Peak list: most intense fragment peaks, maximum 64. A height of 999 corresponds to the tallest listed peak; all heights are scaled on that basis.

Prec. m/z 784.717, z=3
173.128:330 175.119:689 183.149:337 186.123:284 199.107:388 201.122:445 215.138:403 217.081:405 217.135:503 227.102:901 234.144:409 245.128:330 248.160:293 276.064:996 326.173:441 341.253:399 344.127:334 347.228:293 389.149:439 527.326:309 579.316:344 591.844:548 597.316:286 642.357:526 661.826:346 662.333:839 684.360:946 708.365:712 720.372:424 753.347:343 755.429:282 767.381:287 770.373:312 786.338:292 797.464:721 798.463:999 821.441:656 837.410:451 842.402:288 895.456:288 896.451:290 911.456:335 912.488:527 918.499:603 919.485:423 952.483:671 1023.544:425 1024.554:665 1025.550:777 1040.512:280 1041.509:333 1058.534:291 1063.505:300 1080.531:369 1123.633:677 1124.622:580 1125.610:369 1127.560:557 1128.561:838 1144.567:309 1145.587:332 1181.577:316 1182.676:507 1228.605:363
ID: C[Carbamidomethyl]N[Deamidated]LAGKPVVC[Carbamidomethyl]ATQMLESMITK
P(correct): 90%
Alternatives: none in contention
Modified residues: carbamidomethylation on C1, deamidation on N2 and carbamidomethylation on C10 | Elemental formula: C98H170N26O32S4 | Theoretical neutral mass: 2351.1357 Da | Backbone bonds with an ion: 9 of 20 | Protein's organism: Mus musculus
Labelled peaks: {"y2": 248.160, "b2": 276.064, "b3": 389.149, "y5": 579.316, "y6": 708.365, "y7": 821.441, "y8": 952.483, "y9-NH3": 1063.505, "y9": 1080.531, "y10": 1181.577}

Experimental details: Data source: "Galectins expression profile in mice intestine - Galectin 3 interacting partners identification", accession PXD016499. Source species: Mus musculus. Cleavage enzyme: trypsin. The fragmentation method was HCD.